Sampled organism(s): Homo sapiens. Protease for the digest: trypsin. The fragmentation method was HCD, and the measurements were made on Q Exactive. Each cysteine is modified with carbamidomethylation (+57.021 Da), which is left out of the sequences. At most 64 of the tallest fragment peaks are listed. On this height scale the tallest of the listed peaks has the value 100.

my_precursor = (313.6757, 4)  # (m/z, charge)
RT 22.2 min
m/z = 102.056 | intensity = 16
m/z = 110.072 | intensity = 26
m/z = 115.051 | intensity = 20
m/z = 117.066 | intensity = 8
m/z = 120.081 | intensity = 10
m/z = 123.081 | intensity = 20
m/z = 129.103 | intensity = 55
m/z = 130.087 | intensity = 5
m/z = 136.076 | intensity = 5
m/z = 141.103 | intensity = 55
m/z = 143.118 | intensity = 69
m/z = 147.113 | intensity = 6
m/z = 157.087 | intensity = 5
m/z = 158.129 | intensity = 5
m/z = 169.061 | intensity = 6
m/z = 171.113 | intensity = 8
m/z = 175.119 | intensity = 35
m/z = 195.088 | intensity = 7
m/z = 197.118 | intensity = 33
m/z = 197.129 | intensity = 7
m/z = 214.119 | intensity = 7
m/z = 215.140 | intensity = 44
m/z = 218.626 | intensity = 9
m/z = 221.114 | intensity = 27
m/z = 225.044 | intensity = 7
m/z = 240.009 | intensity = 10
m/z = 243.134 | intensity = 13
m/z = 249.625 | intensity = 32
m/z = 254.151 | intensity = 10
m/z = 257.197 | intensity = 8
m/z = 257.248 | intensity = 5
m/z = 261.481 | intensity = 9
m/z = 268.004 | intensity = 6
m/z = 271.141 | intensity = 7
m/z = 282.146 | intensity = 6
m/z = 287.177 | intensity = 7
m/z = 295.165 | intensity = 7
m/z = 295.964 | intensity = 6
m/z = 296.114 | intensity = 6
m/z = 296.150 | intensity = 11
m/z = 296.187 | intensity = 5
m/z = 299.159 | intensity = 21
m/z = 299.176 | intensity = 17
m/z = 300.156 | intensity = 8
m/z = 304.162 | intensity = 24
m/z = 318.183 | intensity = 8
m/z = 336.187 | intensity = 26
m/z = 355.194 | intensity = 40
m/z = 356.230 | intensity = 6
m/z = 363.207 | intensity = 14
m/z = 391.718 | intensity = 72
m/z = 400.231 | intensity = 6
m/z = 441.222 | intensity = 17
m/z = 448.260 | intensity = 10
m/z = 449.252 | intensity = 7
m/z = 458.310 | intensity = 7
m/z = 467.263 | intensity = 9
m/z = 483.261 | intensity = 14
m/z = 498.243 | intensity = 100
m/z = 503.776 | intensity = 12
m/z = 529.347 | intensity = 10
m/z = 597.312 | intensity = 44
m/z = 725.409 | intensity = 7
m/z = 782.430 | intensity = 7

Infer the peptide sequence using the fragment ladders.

Precursor m/z 313.6757 at 4+ works out to 1250.674 Da neutral mass.

y-ion series, C-terminus onward, starting at 19.018 (water plus a proton):
y1 175.119: +156.101 = R
y2 304.162: +129.043 = E
y3 441.222: +137.060 = H
y4 498.243: +57.021 = G
y5 597.312: +99.069 = V
MH+ exceeds the last y ion by 654.37, corresponding to an unresolved gap

b series, N-terminal end first, starting from the mass of a proton (1.007):
b2 243.134: +242.127 = possibly E + L/I, or K + N
b3 300.156: +57.022 = G

Between the cleavages of b 300.156 and y 597.312, by the precursor mass: 355.22 = an unresolved gap

Partial sequence: <242.127>G<355.22>VGHER.

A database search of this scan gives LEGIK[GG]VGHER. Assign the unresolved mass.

242.127 = LE (calculated 242.127)
355.22 = IK[GG] (calculated 355.222)
Peptide mass: 1250.673 Da (calculated).

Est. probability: 0.99
Assigned peaks: 175.119 = y1 +R, 304.162 = y2 +E, 441.222 = y3 +H, 221.114 = y3 2+, 498.243 = y4 +G, 249.625 = y4 2+, 597.312 = y5 +V, 299.159 = y5 2+, 318.183 = y7 3+ +IK[GG], 243.134 = b2 +LE, 300.156 = b3 +G, 282.146 = b3-H2O, 215.140 = a2, 102.056 = E immonium, 110.072 = H immonium